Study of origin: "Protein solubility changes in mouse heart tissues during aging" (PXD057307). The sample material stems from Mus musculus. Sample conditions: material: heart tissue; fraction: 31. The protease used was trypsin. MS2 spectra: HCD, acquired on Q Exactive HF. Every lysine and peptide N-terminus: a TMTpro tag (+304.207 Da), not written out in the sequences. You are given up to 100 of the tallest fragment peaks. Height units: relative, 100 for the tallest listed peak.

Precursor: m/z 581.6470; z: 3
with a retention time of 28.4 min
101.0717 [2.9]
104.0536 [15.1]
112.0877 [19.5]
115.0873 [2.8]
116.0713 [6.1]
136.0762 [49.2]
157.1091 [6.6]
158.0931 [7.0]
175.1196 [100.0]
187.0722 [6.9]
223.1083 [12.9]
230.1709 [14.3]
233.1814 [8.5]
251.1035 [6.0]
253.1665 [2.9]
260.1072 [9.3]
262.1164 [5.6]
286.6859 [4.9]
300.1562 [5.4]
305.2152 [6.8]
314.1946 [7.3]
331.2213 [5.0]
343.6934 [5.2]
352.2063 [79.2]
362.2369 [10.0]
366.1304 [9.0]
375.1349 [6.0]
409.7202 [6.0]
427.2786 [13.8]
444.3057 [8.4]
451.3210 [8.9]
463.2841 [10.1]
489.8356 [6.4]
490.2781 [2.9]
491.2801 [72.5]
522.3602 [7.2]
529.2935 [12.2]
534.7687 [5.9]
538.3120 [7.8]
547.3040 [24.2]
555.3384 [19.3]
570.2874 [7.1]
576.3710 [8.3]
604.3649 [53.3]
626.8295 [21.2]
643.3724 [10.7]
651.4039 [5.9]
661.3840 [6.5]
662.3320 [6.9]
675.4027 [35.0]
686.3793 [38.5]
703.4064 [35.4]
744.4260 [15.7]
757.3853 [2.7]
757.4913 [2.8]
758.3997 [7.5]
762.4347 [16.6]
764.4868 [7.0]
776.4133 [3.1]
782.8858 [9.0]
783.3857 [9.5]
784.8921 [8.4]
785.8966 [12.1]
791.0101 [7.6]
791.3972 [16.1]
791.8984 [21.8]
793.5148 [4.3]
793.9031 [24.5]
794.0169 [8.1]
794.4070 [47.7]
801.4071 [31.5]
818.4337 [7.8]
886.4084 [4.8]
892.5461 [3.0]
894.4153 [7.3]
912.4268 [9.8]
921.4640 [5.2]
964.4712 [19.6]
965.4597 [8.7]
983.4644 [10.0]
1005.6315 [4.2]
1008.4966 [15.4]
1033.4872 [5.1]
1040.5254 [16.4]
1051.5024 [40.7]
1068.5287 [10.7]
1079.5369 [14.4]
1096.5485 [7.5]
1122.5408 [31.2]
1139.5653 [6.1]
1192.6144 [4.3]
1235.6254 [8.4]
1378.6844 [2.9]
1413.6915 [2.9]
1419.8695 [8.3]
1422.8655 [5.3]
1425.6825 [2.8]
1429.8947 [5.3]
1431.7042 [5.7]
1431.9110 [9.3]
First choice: GELASYDMQLRR (secure)
Modified residues: only the fixed ones | Calculated mass: 1741.9106 Da | Mass error: +4.9 ppm | Backbone bonds with an ion: 11 of 11 | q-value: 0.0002 | Protein: Isocitrate dehydrogenase [NAD] subunit, mitochondrial (Idh3b, Q91VA7) | Residues: 122-133 | Species: Mus musculus | Order not shown by the fragments: none
Marked peaks: imm. Q = 101.0717; imm. M = 104.0536; imm. R-NH3 = 112.0877; imm. Y = 136.0762; y1-H2O = 157.1091; y1-NH3 = 158.0931; y1 = 175.1196; int. SY-CO = 223.1083; int. SY = 251.1035; int. MQ = 260.1072; y4++ = 286.6859; whole tag = 305.2152; y2-NH3 = 314.1946; y2 = 331.2213; y5-NH3++ = 343.6934; y5++ = 352.2063; b1 = 362.2369; int. SYD = 366.1304; int. DMQ = 375.1349; y6++ = 409.7202; y3-NH3 = 427.2786; y3 = 444.3057; a2 = 463.2841; b2 = 491.2801; int. MQLR = 529.2935; y8++ = 534.7687; y4-NH3 = 555.3384; y9++ = 570.2874; a3 = 576.3710; b3 = 604.3649; y10++ = 626.8295; b4 = 675.4027; y5-NH3 = 686.3793; y5 = 703.4064; b5-H2O = 744.4260; b5 = 762.4347; y6-NH3 = 801.4071; y6 = 818.4337; y7-NH3 = 964.4712; b7 = 1040.5254; y8-NH3 = 1051.5024; y8 = 1068.5287; y9-NH3 = 1122.5408; y9 = 1139.5653; y10-NH3 = 1235.6254